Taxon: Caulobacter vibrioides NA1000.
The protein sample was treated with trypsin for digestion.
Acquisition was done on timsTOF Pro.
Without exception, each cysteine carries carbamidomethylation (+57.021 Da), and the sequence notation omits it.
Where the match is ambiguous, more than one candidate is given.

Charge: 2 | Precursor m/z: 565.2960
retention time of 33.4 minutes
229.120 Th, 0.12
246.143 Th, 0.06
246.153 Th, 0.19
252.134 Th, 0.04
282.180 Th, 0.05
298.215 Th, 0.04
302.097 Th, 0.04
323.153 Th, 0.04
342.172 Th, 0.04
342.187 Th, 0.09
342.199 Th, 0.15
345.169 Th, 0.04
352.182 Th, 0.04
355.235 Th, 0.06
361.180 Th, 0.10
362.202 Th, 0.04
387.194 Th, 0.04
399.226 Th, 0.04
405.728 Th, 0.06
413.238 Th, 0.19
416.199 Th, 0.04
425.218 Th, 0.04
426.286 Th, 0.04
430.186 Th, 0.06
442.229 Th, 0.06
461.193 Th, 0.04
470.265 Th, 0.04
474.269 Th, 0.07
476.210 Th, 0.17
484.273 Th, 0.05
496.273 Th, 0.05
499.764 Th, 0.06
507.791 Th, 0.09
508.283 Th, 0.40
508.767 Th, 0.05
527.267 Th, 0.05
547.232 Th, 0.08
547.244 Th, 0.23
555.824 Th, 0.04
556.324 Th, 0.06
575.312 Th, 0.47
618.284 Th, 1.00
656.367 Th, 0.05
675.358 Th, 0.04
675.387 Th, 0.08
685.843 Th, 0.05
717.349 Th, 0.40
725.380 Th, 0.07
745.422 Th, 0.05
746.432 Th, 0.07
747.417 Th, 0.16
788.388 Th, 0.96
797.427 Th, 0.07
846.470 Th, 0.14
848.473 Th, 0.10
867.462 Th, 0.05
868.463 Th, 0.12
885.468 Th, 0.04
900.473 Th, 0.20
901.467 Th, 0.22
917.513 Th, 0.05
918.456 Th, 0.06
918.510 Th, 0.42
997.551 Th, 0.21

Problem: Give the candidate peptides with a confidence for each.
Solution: {"DLIAVAADDAR": "99%"}

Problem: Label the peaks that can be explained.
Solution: 229.120: b2 | 246.153: y2 | 302.097: int(ADD) | 342.199: b3 | 355.235: int(IAVA) | 361.180: y3 | 413.238: b4 | 442.229: y9-H2O++ | 476.210: y4 | 507.791: y10++ | 547.244: y5 | 618.284: y6 | 717.349: y7 | 788.388: y8 | 901.467: y9 | 997.551: y10-NH3

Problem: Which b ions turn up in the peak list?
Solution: b2, b3 and b4.

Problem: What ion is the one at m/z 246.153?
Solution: The peak at m/z 246.153 belongs to y2, i.e. the last 2 residues (AR), charge 1+.